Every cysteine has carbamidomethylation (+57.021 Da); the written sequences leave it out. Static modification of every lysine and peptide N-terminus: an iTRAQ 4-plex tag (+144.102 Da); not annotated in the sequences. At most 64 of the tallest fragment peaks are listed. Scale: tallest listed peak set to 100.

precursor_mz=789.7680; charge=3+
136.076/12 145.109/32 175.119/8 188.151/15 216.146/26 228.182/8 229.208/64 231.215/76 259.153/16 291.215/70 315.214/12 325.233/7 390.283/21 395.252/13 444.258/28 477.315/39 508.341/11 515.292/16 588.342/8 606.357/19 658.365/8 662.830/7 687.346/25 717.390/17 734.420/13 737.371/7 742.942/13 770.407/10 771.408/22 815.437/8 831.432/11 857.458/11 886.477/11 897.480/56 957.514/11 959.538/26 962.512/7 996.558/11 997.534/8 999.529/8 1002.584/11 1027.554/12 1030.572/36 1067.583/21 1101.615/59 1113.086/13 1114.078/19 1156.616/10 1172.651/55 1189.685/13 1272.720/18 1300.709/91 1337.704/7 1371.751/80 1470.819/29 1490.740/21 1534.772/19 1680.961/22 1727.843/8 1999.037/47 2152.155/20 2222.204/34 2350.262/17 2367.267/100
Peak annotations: 291.215 -> y1, 390.283 -> y2, 477.315 -> y3, 606.357 -> y4, 734.420 -> y5, 897.480 -> y6, 996.558 -> y7, 1067.583 -> y8, 1337.704 -> y11, 1680.961 -> y13, 962.512 -> y16²⁺, 2152.155 -> y18, 216.146 -> b1, 315.214 -> b2, 444.258 -> b3, 515.292 -> b4, 687.346 -> b6, 959.538 -> b7, 1030.572 -> b8, 1101.615 -> b9, 1172.651 -> b10, 1300.709 -> b11, 1371.751 -> b12, 1470.819 -> b13, 588.342 -> y4-H2O, 717.390 -> y5-NH3, 188.151 -> a1, 1002.584 -> a8, 1272.720 -> a11, 136.076 -> imm. Y, 145.109 -> cleaved tag
ID: AVEAGDKAAAQAVYQESVK, near certain
Elemental formula: C95[13C]9H171N26[15N]3O33

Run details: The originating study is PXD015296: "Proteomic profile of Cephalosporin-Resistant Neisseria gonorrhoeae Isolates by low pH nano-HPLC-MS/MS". The sample derives from Neisseria gonorrhoeae. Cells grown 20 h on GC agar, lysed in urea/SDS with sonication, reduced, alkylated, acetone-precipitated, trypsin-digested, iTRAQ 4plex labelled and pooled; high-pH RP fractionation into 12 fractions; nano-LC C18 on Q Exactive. Sample conditions: material: cells; medium: GC agar; time: 20 h growth; extract: whole-cell lysate, tryptic peptides; itraq channels: reference strain ATCC 49226 (114) and three cephalosporin-resistant clinical isolates (115, 116, 117). Digestion of the proteins employed trypsin. Instrument: Q Exactive.